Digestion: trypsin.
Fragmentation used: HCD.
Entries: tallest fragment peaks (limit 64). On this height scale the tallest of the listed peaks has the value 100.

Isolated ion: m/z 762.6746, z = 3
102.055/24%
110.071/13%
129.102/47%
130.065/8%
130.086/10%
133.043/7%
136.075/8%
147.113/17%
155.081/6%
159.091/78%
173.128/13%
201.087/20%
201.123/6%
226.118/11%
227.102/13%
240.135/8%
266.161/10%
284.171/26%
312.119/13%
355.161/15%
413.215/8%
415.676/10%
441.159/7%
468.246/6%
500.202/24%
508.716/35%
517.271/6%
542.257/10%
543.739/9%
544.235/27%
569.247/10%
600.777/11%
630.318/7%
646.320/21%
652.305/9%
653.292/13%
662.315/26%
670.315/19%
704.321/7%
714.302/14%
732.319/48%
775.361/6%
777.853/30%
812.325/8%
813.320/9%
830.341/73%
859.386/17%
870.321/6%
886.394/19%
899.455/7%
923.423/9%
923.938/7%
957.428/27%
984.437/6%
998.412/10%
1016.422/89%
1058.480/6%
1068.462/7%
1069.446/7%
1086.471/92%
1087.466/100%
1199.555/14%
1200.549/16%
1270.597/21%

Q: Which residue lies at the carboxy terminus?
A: Residue: lysine (K).

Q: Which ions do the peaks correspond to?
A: 147.113 y1 +K | 284.171 y2 +H | 413.215 y3 +E | 542.257 y4 +E | 670.315 y5 +Q | 830.341 y6 +C[Carbamidomethyl] | 415.676 y6^2+ | 1016.422 y7 +W | 508.716 y7^2+ | 1087.466 y8 +A | 544.235 y8^2+ | 1200.549 y9 +L | 600.777 y9^2+ | 777.853 y13^2+ | 859.386 y14^2+ +Y | 923.423 y15^2+ +K | 312.119 b3 +[Gln->pyro-Glu]-QEA | 441.159 b4 +E | 732.319 b6 +KY | 886.394 b8 +PG | 957.428 b9 +A | 1086.471 b10 +E | 543.739 b10^2+ | 1199.555 b11 +L | 1270.597 b12 +A | 129.102 y1-H2O | 130.086 y1-NH3 | 266.161 y2-H2O | 652.305 y5-H2O | 653.292 y5-NH3 | 813.320 y6-NH3 | 998.412 y7-H2O | 500.202 y7-NH3^2+ | 714.302 b6-H2O | 1068.462 b10-H2O | 1069.446 b10-NH3 | 704.321 a6 | 1058.480 a10 | 155.081 int(PG) | 201.087 int(EA) | 226.118 int(PGA) | 355.161 int(PGAE) | 468.246 int(PGAEL) | 102.055 immonium E | 110.071 immonium H | 133.043 immonium C(cam) | 136.075 immonium Y | 159.091 immonium W

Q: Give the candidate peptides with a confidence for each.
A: [Gln->pyro-Glu]-QEAEKYPGAELAWC[Carbamidomethyl]QEEHK 99%

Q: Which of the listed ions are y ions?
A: y1, y2, y3, y4, y5, y6, y7, y8, y9, y13, y14 and y15.

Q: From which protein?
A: 2-oxoglutarate dehydrogenase-like, mitochondrial (OGDHL, Q9ULD0), residues 929 to 947.

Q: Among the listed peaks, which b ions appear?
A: b3, b4, b6, b8, b9, b10, b11 and b12.